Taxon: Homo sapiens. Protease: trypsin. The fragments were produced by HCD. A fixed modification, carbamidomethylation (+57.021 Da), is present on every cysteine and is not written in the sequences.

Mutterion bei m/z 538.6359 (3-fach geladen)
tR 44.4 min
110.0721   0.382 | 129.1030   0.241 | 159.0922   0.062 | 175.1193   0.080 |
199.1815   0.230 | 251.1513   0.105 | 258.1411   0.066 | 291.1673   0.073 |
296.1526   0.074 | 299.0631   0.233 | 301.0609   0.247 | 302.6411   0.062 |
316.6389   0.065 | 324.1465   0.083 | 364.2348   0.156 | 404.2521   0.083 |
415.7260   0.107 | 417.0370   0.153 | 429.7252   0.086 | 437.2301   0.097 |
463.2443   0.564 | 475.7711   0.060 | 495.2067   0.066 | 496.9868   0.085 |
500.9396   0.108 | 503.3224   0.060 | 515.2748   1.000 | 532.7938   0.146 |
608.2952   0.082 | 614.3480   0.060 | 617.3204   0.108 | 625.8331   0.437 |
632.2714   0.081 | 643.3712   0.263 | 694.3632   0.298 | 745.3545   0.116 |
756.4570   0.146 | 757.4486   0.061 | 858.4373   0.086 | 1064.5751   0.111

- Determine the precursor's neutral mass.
  1612.886 Da, where the mass equals 3 times (m/z − 1.00728).

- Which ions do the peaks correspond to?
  [(110.07, "imm H"), (159.09, "imm W"), (175.12, "y1"), (199.18, "a2"), (251.15, "int LH"), (258.14, "y4++"), (296.15, "int HW-CO"), (324.15, "int HW"), (364.23, "b3"), (429.73, "b7++"), (437.23, "int LHW"), (463.24, "y11+++"), (475.77, "y8++"), (500.94, "y12+++"), (515.27, "y4"), (532.79, "y9++"), (617.32, "y10-NH3++"), (625.83, "y10++"), (643.37, "y5"), (694.36, "y11++"), (756.46, "y6"), (858.44, "b7"), (1064.58, "y9")]

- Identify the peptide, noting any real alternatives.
  LLHWNGHLKPWGR, confident